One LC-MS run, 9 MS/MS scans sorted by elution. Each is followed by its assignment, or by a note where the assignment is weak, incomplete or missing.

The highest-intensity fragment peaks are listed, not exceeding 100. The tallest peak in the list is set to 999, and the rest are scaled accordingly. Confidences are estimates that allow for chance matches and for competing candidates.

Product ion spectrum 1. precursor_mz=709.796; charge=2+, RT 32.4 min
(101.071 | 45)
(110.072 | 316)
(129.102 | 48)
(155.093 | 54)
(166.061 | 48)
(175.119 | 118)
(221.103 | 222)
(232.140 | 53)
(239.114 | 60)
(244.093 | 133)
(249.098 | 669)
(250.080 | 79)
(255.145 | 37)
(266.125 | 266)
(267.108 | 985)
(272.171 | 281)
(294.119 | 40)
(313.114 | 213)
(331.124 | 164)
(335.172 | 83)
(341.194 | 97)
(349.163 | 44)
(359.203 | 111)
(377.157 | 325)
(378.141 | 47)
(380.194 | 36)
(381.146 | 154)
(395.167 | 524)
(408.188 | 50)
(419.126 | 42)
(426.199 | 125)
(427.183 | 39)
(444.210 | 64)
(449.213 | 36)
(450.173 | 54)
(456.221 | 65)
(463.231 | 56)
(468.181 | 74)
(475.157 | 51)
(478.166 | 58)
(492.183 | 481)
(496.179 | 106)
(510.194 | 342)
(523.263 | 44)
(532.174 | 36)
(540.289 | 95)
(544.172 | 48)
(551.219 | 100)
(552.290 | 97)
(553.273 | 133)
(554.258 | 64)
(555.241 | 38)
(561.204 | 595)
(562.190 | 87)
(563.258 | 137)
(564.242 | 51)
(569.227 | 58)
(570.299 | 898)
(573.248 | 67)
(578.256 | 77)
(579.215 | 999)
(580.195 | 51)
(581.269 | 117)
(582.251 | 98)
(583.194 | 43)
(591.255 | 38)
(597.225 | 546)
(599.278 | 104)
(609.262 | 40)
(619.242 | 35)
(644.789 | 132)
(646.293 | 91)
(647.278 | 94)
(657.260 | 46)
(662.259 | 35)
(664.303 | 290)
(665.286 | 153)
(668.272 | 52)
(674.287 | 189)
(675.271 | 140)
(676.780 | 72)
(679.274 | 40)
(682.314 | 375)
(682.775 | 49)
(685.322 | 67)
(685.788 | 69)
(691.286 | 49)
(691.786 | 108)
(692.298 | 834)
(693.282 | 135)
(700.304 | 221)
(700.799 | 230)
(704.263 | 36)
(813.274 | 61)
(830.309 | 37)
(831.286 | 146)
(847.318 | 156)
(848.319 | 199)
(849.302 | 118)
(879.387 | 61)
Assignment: EHQDSLDPNSPR, carrying an aluminium ion in place of three protons (+23.958 Da) at an undetermined site
Confidence: high
Labelled peaks:
579.215 → b5-H2O
267.108 → b2
570.299 → y5
692.298 → b6-H2O
249.098 → b2-H2O
597.225 → b5
395.167 → b3
492.183 → b4-H2O
510.194 → b4
377.157 → b3-H2O
110.072 → imm. H
272.171 → y2
266.125 → internal-HQ
313.114 → internal-QDS-H2O
331.124 → internal-QDS
831.286 → b7-H2O
693.282 → b6-NH3
244.093 → internal-QD
553.273 → y5-NH3
175.119 → y1
849.302 → b7
359.203 → y3
341.194 → y3-H2O
552.290 → y5-H2O
468.181 → internal-HQDS
456.221 → y4-NH3
444.210 → internal-QDSL
239.114 → a2
569.227 → a5
580.195 → b5-NH3
378.141 → b3-NH3
101.071 → imm. Q
255.145 → y2-NH3

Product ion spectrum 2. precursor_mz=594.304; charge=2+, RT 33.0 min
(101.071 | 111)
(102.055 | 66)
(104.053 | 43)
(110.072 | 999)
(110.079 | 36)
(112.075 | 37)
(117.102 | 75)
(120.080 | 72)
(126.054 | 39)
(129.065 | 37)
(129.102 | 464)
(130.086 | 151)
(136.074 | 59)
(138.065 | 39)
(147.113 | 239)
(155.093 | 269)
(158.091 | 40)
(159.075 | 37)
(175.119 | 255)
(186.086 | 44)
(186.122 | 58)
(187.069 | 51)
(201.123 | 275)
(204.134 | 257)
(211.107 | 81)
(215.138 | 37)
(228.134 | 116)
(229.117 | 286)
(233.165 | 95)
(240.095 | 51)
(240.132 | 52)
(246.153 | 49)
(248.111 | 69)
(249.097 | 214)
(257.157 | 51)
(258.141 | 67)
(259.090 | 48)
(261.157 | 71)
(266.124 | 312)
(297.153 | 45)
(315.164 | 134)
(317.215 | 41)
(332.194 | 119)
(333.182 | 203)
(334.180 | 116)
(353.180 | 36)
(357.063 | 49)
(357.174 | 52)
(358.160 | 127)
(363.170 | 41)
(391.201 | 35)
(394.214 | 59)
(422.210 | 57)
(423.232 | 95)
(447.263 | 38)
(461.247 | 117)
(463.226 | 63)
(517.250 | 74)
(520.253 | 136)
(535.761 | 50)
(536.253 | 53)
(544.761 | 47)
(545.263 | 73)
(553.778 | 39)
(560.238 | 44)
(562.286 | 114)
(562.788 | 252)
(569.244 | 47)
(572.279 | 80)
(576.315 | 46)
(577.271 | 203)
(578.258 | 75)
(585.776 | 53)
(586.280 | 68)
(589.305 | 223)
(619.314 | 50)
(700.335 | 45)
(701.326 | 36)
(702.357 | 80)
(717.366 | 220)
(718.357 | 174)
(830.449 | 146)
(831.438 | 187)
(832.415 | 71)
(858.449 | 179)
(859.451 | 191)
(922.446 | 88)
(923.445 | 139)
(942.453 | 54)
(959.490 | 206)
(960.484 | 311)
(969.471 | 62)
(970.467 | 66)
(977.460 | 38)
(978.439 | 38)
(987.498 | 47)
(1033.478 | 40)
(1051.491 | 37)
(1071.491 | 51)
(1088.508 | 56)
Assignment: VQ(deam)ELQQQSAR
Confidence: high
Monoisotopic mass: 1186.5942 Da | Explained intensity: 24% | Cleavages seen: 8 of 9
Labelled peaks:
229.117 → b2
201.123 → a2
175.119 → y1
589.305 → y5
717.366 → y6
959.490 → y8
333.182 → y3
830.449 → y7
358.160 → b3
461.247 → y4
101.071 → imm. Q
211.107 → b2-H2O
572.279 → y5-NH3
102.055 → imm. E
942.453 → b8
536.253 → y9-NH3²⁺
535.761 → y9-H2O²⁺
246.153 → y2
700.335 → y6-NH3
158.091 → y1-NH3

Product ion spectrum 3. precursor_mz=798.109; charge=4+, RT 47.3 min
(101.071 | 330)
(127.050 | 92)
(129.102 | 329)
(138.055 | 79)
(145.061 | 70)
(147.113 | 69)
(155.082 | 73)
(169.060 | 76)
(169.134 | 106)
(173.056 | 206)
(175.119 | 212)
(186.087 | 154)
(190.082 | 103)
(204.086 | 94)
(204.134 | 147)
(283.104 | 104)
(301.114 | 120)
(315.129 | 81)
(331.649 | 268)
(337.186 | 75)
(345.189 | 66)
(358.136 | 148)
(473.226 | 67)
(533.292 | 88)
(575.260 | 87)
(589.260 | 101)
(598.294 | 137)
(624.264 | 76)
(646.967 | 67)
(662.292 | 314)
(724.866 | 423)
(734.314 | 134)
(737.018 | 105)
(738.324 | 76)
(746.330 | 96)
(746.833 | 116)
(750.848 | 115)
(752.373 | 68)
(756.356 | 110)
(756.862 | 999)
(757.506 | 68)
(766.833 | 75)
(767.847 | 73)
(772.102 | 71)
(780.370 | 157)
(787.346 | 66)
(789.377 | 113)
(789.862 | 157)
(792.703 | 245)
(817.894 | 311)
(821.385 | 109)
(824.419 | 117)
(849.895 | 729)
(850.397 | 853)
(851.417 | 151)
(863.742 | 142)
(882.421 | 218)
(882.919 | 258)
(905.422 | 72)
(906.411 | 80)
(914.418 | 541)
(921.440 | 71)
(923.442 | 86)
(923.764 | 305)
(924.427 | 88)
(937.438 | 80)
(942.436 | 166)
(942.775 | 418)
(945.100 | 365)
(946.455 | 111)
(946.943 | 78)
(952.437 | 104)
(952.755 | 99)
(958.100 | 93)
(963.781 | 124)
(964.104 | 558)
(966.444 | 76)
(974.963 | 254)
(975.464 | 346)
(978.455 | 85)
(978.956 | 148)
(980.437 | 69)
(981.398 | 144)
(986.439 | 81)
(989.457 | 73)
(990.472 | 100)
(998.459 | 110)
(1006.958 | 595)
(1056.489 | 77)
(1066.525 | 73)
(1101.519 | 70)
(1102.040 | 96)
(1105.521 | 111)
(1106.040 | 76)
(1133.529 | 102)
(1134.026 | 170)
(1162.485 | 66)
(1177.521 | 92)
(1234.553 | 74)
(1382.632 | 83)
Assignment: GDQGPM(ox)GHQGPVGQEGEP(ox)GRPGSP(ox)GLP(ox)GM(ox)P(ox)GR
Confidence: low
Other possibilities: GDQGP(ox)MGHQGPVGQEGEP(ox)GRPGSP(ox)GLP(ox)GM(ox)P(ox)GR (very low); GDQGP(ox)MGHQGPVGQEGEPGRP(ox)GSP(ox)GLP(ox)GM(ox)P(ox)GR (very low)
Too few site-determining ions to place the modification firmly.
Labelled peaks (top candidate):
756.862 → y15²⁺
850.397 → y17²⁺ isotope
849.895 → y17²⁺
1006.958 → y20²⁺
914.418 → y18²⁺
724.866 → y15-CH4SO²⁺
975.464 → y20-CH4SO²⁺ isotope
101.071 → imm. Q
662.292 → y6
817.894 → y17-CH4SO²⁺
331.649 → y6²⁺
882.919 → y18-CH4SO²⁺ isotope
974.963 → y20-CH4SO²⁺
882.421 → y18-CH4SO²⁺
175.119 → y1
173.056 → b2
1134.026 → y23²⁺ isotope
978.956 → y19²⁺ isotope
358.136 → b4
981.398 → b10
598.294 → y6-CH4SO
963.781 → y29³⁺
301.114 → b3
998.459 → y20-NH3²⁺
821.385 → y16²⁺
737.018 → y22³⁺
283.104 → b3-H2O
1133.529 → y23²⁺
589.260 → b12²⁺
1177.521 → b12
978.455 → y19²⁺
1382.632 → y14-NH3
315.129 → internal-GQE
1056.489 → y21²⁺
905.422 → y18-H2O²⁺
145.061 → a2
473.226 → y9²⁺
345.189 → y3

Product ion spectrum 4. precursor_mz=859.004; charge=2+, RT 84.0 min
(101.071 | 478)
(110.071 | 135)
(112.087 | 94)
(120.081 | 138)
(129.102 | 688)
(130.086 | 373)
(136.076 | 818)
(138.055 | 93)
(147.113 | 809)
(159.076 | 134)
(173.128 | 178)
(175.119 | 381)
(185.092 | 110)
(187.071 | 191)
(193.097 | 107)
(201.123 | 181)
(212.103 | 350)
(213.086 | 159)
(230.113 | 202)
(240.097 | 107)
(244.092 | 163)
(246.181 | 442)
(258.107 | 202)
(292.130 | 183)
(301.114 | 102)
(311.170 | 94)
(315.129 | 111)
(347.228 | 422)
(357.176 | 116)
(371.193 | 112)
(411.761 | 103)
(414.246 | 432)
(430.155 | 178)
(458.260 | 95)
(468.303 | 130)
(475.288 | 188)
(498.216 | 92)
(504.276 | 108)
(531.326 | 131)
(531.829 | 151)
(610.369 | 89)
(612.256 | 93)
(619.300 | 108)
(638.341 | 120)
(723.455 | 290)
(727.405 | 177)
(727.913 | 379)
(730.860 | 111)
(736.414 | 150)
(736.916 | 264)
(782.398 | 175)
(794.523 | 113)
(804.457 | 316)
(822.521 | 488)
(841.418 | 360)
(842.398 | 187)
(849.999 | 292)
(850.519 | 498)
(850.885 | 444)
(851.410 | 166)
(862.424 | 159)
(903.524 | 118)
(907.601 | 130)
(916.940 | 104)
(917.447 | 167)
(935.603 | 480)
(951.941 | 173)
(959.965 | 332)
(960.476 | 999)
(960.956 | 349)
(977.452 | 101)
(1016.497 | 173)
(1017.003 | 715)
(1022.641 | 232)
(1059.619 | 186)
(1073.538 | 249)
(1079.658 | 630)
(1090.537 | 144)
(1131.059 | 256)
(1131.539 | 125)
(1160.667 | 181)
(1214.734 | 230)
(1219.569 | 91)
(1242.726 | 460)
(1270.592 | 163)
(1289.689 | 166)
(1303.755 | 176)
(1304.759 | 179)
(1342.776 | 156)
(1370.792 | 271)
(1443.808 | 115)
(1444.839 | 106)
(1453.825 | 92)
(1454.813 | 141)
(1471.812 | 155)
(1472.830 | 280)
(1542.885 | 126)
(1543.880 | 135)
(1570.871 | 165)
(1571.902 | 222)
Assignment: LGSRPVIVLSGYQTVK
Confidence: very high
Monoisotopic mass: 1715.9934 Da | Explained intensity: 48% | Cleavages seen: 11 of 15 | Cleavage: one end was not made by the enzyme
Labelled peaks:
136.076 → imm. Y
147.113 → y1
129.102 → y1-H2O
1079.658 → b11
822.521 → b8
935.603 → b9
101.071 → imm. Q
1242.726 → b12
246.181 → y2
414.246 → b4
347.228 → y3
727.913 → b14-NH3²⁺
130.086 → y1-NH3
849.999 → precursor-H2O²⁺
723.455 → b7
1370.792 → b13
736.916 → b14²⁺ isotope
1022.641 → b10
1214.734 → a12
475.288 → y4
1304.759 → y12 isotope
727.405 → b14-H2O²⁺
1303.755 → y12
782.398 → y7
1570.871 → b15
1342.776 → a13
1471.812 → b14
531.829 → b11-NH3²⁺
736.414 → b14²⁺
1454.813 → b14-NH3
531.326 → b11-H2O²⁺
468.303 → b9²⁺
638.341 → y5
794.523 → a8
411.761 → b8²⁺
458.260 → y4-NH3
112.087 → imm. R-NH3
1453.825 → b14-H2O
610.369 → b6

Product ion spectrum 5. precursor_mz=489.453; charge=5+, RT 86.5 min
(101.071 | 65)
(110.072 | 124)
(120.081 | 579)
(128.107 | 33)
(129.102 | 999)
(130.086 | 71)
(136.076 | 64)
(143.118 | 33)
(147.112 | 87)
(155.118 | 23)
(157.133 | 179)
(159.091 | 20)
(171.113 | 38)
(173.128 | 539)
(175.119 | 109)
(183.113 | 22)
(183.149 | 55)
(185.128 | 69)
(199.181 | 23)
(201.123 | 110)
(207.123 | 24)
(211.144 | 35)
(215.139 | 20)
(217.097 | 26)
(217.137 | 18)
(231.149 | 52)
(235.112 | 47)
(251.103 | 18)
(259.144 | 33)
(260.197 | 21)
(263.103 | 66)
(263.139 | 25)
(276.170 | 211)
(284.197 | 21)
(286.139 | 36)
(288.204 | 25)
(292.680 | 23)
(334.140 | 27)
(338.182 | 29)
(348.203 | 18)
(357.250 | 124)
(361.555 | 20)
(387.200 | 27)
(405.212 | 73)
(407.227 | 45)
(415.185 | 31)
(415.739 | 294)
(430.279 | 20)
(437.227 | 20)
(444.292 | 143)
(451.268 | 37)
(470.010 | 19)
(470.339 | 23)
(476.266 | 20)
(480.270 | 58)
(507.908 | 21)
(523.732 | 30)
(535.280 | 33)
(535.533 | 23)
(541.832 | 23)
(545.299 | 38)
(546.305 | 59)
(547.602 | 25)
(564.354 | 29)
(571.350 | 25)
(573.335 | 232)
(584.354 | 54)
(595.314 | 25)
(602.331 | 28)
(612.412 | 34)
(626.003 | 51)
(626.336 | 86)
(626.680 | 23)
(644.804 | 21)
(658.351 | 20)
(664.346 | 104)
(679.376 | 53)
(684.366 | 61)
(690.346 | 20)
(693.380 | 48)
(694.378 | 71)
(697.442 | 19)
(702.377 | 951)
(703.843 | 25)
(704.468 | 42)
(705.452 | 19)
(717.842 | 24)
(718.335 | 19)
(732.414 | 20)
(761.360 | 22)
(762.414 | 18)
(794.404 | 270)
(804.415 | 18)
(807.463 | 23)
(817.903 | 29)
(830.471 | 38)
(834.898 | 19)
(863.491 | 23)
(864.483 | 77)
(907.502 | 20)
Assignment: unassigned

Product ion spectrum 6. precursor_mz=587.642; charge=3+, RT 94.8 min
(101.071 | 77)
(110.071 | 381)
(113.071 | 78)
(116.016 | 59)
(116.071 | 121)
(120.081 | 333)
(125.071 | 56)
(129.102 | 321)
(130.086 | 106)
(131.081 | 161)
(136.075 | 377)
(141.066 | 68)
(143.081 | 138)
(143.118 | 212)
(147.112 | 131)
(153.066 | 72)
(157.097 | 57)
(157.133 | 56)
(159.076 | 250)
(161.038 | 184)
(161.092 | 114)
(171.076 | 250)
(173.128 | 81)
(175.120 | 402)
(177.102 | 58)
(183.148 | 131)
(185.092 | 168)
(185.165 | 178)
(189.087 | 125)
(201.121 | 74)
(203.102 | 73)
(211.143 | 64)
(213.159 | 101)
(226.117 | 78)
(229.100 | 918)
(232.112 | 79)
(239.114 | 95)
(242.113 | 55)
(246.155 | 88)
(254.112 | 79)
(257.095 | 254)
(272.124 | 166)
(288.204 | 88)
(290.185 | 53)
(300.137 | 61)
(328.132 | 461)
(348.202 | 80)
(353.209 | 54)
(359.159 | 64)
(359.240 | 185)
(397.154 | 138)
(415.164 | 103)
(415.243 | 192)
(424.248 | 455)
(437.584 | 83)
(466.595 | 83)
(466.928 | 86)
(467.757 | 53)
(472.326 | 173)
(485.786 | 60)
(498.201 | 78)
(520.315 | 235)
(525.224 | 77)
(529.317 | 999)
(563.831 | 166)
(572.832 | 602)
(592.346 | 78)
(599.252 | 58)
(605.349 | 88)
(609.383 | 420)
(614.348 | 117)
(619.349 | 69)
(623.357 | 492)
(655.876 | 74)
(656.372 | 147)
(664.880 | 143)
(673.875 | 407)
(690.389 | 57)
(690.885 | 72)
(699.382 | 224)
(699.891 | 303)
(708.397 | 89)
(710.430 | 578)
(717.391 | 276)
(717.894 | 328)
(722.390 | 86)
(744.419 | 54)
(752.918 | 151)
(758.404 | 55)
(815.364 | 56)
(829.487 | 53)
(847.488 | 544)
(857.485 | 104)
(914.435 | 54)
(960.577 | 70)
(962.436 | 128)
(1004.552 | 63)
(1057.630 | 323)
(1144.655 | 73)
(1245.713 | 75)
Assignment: C(pyrocam)IASTTSPLHTHLALR
Confidence: moderate
Labelled peaks:
529.317 → y9²⁺
229.100 → a2
572.832 → y10²⁺
710.430 → y6
847.488 → y7
623.357 → y11²⁺
328.132 → b3
424.248 → y7²⁺
609.383 → y5
673.875 → y12²⁺
175.120 → y1
110.071 → imm. H
717.894 → y13²⁺ isotope
1057.630 → y9
717.391 → y13²⁺
257.095 → b2
171.076 → internal-ST-H2O
159.076 → internal-AS
520.315 → y9-H2O²⁺
415.243 → y7-H2O²⁺
359.240 → y3
472.326 → y4
185.092 → internal-SP
563.831 → y10-H2O²⁺
131.081 → internal-AS-CO
752.918 → y14²⁺
664.880 → y12-H2O²⁺
397.154 → b4-H2O
183.148 → internal-PL-CO
189.087 → internal-ST
614.348 → y11-H2O²⁺
161.092 → internal-ST-CO
415.164 → b4
239.114 → internal-HT
708.397 → y13-H2O²⁺
288.204 → y2
348.202 → internal-PLH
498.201 → b5-H2O
592.346 → y5-NH3
1245.713 → y11
203.102 → internal-TT
1144.655 → y10
960.577 → y8
141.066 → internal-AS-H2O
211.143 → internal-PL
300.137 → a3
116.016 → a1
599.252 → b6-H2O
157.097 → internal-SP-CO
914.435 → b9
829.487 → y7-H2O

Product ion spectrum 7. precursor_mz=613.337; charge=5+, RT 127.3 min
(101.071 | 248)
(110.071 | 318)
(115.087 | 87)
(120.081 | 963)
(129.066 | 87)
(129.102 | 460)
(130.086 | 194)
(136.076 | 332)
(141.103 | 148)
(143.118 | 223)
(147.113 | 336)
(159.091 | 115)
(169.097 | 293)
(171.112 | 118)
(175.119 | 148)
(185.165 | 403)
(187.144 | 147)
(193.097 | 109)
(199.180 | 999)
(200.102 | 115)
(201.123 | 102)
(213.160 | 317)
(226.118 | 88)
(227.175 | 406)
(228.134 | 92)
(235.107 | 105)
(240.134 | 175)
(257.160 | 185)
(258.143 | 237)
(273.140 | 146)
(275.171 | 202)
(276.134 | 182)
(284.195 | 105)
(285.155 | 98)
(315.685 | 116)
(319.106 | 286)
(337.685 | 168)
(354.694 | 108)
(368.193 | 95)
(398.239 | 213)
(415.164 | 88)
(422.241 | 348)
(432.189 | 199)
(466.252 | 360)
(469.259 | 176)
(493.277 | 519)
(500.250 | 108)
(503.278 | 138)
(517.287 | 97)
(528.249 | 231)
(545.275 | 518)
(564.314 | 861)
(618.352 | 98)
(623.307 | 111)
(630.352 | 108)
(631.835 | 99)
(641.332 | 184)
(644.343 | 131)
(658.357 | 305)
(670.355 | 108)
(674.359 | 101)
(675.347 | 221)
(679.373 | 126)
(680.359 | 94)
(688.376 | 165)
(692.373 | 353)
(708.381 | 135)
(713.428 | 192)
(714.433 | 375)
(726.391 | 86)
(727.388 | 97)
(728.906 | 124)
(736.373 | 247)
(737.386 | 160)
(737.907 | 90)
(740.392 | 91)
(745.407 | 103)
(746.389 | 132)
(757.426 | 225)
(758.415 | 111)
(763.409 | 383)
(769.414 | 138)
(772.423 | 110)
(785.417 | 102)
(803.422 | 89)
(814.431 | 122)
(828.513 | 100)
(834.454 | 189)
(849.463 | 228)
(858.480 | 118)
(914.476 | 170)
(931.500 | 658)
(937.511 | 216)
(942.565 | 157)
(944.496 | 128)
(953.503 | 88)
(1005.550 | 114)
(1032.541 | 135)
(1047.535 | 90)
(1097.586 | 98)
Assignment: LLGNM(ox)IVIVLGHH(cam)LGKDFTPAAQAAFQK
Confidence: very low
Other possibilities: LLGNM(ox)IVIVLGH(cam)HLGKDFTPAAQAAFQK (very low); LLGNM(ox)IVIVLGHHLGK(cam)DFTPAAQAAFQK (very low)
Too few site-determining ions to place the modification firmly.
Labelled peaks (top candidate):
199.180 → a2
120.081 → imm. F
564.314 → y5
931.500 → y9
493.277 → y4
545.275 → b5
129.102 → y1-H2O
227.175 → b2
185.165 → internal-IV-CO
763.409 → y7
466.252 → y9²⁺
692.373 → y6
422.241 → y3
147.113 → y1
110.071 → imm. H
213.160 → internal-IV
658.357 → b6
169.097 → internal-PA
319.106 → internal-GNM(ox)
101.071 → imm. Q
258.143 → y2-NH3
528.249 → b5-NH3
757.426 → b7
143.118 → internal-LG-CO
675.347 → y6-NH3
398.239 → b4
275.171 → y2
432.189 → internal-LGNM(ox)
130.086 → y1-NH3
834.454 → y8
257.160 → y2-H2O
641.332 → b6-NH3
276.134 → internal-FQ
240.134 → internal-PAA
914.476 → y9-NH3
141.103 → internal-PA-CO
769.414 → y21³⁺
1032.541 → y10
746.389 → y7-NH3
171.112 → internal-LG
200.102 → internal-AQ
284.195 → b3
285.155 → internal-LGN
368.193 → internal-PAAQ

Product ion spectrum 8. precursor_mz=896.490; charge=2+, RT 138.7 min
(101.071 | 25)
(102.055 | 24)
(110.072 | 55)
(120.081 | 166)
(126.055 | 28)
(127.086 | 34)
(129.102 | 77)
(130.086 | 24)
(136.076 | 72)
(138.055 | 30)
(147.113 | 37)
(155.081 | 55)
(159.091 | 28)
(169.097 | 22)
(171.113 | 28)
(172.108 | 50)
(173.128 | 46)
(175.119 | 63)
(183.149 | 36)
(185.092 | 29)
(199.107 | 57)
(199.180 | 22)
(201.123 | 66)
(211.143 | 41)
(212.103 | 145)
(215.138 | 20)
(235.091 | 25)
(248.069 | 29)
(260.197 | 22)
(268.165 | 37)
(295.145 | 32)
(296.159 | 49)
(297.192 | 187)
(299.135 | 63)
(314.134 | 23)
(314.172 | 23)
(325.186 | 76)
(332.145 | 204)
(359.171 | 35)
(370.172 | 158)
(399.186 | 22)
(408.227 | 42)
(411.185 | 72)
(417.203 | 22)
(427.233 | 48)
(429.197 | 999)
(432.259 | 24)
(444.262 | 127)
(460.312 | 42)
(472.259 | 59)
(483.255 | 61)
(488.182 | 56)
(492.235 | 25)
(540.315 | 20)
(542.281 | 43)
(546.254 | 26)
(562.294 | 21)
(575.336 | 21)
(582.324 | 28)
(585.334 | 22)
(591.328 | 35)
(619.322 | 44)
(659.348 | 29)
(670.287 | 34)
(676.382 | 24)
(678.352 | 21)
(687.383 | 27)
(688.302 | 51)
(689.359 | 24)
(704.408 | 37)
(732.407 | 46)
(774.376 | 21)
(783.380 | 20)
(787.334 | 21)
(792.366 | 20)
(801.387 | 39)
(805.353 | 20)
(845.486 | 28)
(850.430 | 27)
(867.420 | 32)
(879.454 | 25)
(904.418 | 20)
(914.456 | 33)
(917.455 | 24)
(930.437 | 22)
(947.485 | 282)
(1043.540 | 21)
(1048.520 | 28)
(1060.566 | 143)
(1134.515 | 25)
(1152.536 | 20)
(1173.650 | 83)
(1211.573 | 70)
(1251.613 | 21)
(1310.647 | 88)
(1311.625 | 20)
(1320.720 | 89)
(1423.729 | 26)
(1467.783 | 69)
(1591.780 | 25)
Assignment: GPGLFFILPC(pam)TDSLIK
Confidence: high
Monoisotopic mass: 1790.9641 Da | Explained intensity: 37% | Cleavages seen: 13 of 15
Labelled peaks:
947.485 → y8
297.192 → a4
120.081 → imm. F
212.103 → b3
1060.566 → y9
444.262 → a5
1320.720 → y11
1173.650 → y10
129.102 → y1-H2O
325.186 → b4
1467.783 → y12
472.259 → b5
488.182 → internal-PC(pam)TD
155.081 → b2
732.407 → b7
619.322 → b6
408.227 → internal-LFF
460.312 → y4
147.113 → y1
704.408 → a7
268.165 → internal-PGL
591.328 → a6
127.086 → a2
845.486 → b8
850.430 → y7
676.382 → y6
130.086 → y1-NH3
260.197 → y2
575.336 → y5
1043.540 → y9-NH3

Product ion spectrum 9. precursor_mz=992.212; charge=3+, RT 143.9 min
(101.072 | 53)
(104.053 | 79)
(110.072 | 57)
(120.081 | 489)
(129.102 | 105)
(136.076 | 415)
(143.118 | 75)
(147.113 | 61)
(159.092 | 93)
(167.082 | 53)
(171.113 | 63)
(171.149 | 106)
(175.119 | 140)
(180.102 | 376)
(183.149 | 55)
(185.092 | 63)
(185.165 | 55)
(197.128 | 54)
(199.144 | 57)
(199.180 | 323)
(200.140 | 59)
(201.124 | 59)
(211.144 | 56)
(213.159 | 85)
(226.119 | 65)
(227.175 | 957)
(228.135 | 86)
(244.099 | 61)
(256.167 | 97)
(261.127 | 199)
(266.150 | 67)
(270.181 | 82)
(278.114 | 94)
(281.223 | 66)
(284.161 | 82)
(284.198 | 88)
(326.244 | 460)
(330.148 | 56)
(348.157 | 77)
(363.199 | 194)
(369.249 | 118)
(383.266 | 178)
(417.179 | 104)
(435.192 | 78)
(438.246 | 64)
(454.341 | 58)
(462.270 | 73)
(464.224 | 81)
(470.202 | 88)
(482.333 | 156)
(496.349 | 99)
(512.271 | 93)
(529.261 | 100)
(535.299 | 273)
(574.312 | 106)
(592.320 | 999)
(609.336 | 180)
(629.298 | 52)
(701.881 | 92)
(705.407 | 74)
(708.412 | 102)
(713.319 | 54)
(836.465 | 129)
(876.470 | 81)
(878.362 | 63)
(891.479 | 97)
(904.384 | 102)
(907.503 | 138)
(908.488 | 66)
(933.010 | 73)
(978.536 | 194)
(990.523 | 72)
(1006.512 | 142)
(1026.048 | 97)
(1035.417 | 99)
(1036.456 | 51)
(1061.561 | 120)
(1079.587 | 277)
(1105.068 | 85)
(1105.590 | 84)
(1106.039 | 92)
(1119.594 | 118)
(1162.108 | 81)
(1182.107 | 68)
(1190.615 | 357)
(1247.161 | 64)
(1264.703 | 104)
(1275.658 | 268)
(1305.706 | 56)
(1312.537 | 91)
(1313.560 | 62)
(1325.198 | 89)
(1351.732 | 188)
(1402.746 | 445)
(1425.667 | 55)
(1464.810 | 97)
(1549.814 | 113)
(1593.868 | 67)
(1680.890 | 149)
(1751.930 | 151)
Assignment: ILVVGIGNSAADIASELSK(cam)TAAQVFVSTR
Confidence: high
Monoisotopic mass: 2973.6135 Da | Explained intensity: 52% | Cleavages seen: 26 of 28
Labelled peaks:
227.175 → b2
120.081 → imm. F
326.244 → b3
1190.615 → y23²⁺
199.180 → a2
1079.587 → y10
1275.658 → y25²⁺
978.536 → y9
363.199 → y3
1351.732 → y12
609.336 → y5
482.333 → b5
1751.930 → y16
1680.890 → y15
175.119 → y1
907.503 → y8
836.465 → y7
1061.561 → y20²⁺
369.249 → internal-LVVG
171.149 → internal-VV-CO
1264.703 → y11
708.412 → y6
256.167 → internal-VVG
1026.048 → y19²⁺
1464.810 → y13
1325.198 → y26²⁺
228.135 → internal-QV
1105.068 → y21²⁺
213.159 → internal-LV
270.181 → internal-VGI
1162.108 → y22²⁺
876.470 → y16²⁺
143.118 → internal-GI-CO
462.270 → y4
933.010 → y17²⁺
990.523 → y18²⁺
1182.107 → y23-NH3²⁺
1593.868 → y14
1247.161 → y24²⁺
171.113 → internal-GI
201.124 → internal-LS
200.140 → internal-QV-CO
454.341 → a5
199.144 → internal-VV
185.165 → internal-LV-CO
101.072 → imm. Q

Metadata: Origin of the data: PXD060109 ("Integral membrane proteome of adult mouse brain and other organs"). Species: Mus musculus. Recorded for this sample: genotype: wild type; material: lung; extract: integral membrane fraction (carbonate-extracted); time: adult. Digestion: trypsin.